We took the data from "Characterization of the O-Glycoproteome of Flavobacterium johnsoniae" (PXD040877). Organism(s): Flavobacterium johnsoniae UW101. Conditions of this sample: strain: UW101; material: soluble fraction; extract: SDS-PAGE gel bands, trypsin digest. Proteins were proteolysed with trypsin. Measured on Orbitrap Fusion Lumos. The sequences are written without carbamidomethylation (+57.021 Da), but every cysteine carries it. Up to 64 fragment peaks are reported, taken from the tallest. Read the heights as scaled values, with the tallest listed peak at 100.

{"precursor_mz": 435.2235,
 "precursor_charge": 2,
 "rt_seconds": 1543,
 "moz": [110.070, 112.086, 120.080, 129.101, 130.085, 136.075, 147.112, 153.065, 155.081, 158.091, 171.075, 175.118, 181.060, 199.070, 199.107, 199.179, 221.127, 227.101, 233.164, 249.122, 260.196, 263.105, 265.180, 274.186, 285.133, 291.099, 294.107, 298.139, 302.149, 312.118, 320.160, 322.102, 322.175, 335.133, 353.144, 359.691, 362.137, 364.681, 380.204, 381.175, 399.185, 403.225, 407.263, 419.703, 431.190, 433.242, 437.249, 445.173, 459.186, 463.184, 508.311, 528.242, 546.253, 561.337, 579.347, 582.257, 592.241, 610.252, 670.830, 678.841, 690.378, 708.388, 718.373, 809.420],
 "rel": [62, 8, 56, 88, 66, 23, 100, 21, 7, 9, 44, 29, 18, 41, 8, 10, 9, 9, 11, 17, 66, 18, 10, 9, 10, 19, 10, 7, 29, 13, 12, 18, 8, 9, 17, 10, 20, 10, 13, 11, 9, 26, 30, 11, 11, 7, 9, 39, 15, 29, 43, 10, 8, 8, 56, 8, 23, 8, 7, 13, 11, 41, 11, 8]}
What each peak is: y1 +K = 147.11, y2 +L = 260.20, y3 +F = 407.26, y4 +T = 508.31, y5 +A = 579.35, b2 +M(+15.99)E(+14.02) = 291.10, b3 +A = 362.14, b4 +T = 463.18, b5 +F = 610.25, y1-H2O = 129.10, y1-NH3 = 130.09, y5-H2O = 561.34, b2-CH4SO = 227.10, b3-CH4SO = 298.14, b4-CH4SO = 399.19, b4-H2O = 445.17, b5-CH4SO = 546.25, b5-H2O = 592.24, a2 = 263.11, a5 = 582.26, p-CH4SO 2+ = 403.23, internal TF-CO = 221.13, internal TF = 249.12, internal ATF-H2O = 302.15, internal ATF = 320.16, internal ATFL = 433.24, imm F = 120.08
Peptide matches:
  M(+15.99)E(+14.02)ATFLK - 0.90
Modified residues: oxidation on M1 and methylation on E2 | Chemical formula: C39H64N8O12S | Matched intensity: 58% | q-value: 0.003 | Organism: Flavobacterium johnsoniae